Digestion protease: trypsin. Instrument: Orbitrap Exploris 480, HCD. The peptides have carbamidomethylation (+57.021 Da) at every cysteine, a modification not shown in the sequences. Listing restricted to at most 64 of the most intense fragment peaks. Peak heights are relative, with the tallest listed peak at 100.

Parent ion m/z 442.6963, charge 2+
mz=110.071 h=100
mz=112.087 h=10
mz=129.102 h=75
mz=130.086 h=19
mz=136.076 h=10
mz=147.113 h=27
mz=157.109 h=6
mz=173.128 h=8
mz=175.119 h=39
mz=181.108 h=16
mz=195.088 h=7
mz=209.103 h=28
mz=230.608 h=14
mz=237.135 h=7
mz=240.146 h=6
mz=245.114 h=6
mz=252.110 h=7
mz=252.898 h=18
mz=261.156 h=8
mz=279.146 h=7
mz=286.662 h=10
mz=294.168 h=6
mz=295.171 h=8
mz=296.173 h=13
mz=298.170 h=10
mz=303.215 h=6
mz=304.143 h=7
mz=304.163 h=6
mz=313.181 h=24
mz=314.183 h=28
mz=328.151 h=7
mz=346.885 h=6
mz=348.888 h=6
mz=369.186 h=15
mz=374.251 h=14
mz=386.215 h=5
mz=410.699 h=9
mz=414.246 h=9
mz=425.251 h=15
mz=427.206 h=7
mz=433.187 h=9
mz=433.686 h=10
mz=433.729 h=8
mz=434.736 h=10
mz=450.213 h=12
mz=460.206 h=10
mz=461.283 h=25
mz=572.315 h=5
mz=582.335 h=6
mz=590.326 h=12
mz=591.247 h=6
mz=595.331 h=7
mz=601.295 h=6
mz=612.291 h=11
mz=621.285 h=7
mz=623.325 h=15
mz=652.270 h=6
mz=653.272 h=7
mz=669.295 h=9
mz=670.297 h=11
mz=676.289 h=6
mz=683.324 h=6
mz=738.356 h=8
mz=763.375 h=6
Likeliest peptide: HAHNMM[+15.9949]K, probability 0.90; or HAHNM[+15.9949]MK, probability 0.05
The fragments leave the site open.
Modifications: oxidation on M6
Monoisotopic mass: 883.3793 Da
Mass error: -1.4 ppm
Bonds covered: 4 of 6
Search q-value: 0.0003
Measured neutral mass: 883.378 Da
Residues the ladder does not order: H1-A2, H3-N4
Ion assignments (top candidate):
- 110.071: imm H
- 129.102: y1-18
- 130.086: y1-17
- 147.113: y1
- 181.108: a2
- 209.103: b2
- 230.608: b4(2+)
- 328.151: b3-18
- 410.699: parent-64(2+)
- 460.206: b4
- 591.247: b5
- 612.291: y5-64
- 676.289: y5